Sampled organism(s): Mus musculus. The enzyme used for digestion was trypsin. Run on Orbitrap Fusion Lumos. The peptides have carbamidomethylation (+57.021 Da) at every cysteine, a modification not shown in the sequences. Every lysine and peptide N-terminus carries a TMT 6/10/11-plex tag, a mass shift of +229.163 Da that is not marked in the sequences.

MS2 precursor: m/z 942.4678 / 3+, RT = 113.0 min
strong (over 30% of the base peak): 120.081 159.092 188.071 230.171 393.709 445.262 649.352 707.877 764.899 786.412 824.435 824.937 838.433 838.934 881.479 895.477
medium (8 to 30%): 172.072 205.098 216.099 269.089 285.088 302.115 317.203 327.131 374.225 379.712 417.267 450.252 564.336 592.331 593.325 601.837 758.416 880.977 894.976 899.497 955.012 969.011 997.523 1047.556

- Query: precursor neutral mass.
  2824.382 Da, obtained as 3 × (m/z − 1.00728).

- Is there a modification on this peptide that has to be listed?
  Negative.

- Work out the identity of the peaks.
  205.098: y1 +W
317.203: b1 +S
374.225: b2 +G
445.262: b3 +A
592.331: b4 +F
649.352: b5 +G
786.412: b6 +H
393.709: b6++
899.497: b7 +L
450.252: b7++
601.837: b9++ +FR
707.877: b11++ +PD
764.899: b12++ +N
838.433: b13++ +F
894.976: b14++ +I
302.115: y2-NH3
881.479: b7-H2O
593.325: b9-NH3++
417.267: a3
564.336: a4
758.416: a6
172.072: internal GN
216.099: internal QS
327.131: internal PDN
120.081: imm F
159.092: imm W
230.171: tag ion
838.934: b13++ 13C
895.477: b14++ 13C

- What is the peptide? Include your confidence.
  SGAFGHLFRPDNFIFGQSGAGNNW [firm]

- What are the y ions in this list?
  y1.

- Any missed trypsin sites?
  None were missed.

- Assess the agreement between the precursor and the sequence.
  +5.1 ppm, based on a calculated m/z of 942.4630.